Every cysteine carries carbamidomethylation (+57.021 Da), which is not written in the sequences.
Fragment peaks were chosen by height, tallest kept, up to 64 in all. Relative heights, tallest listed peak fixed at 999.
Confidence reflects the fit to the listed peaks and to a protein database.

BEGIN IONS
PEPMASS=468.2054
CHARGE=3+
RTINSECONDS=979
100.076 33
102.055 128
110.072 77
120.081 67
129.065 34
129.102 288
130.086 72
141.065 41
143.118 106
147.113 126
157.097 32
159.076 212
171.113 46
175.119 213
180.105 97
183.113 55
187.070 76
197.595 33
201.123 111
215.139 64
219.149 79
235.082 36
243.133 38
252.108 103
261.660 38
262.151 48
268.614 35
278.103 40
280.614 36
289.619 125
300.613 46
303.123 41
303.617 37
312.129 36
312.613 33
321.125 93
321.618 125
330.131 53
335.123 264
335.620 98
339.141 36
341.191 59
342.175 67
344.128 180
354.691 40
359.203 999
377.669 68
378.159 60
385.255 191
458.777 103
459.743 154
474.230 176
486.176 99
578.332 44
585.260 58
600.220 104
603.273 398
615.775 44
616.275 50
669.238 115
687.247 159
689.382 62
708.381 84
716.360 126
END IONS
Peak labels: 175.119 = y1, 262.151 = y2, 359.203 = y3, 180.105 = y3++, 474.230 = y4, 603.273 = y5, 716.360 = y6, 252.108 = b2, 339.141 = b3, 486.176 = b4, 600.220 = b5, 300.613 = b5++, 687.247 = b6, 344.128 = b6++, 341.191 = y3-H2O, 342.175 = y3-NH3, 585.260 = y5-H2O, 235.082 = b2-NH3, 669.238 = b6-H2O, 335.123 = b6-H2O++, 183.113 = int(SL-H2O), 201.123 = int(SL), 215.139 = int(LE-CO), 243.133 = int(LE), 102.055 = imm. E, 110.072 = imm. H
First choice: NHSM(ox)NSLEDPSR
Confidence: 0.99
Formula: C54H87N19O23S; Calculated monoisotopic mass: 1401.5943 Da; Share of listed intensity explained: 57%; Taxon: Marchantia polymorpha; Order not shown by the fragments: N1-H2

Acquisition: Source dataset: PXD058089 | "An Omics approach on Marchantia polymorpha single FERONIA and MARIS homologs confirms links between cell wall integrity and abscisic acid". Source organism: Marchantia polymorpha. Thalli with rhizoids ground, urea/DTT extraction, chloroform-methanol precipitation, trypsin digest; pooled library SCX StageTip fractionation; EASY-nLC 1200 C18 nanoLC, Q Exactive Plus, data-dependent Top15 HCD. Sample conditions: run type: fraction series; material: thallus with rhizoids; pooled conditions: Tak-1, Tak-2, Mpfer-1, Mpmri-1; extract: strong cation exchange fractionation; fraction: SCX fraction 7. Proteolytic enzyme: trypsin. Run on Q Exactive Plus, fragmented with HCD.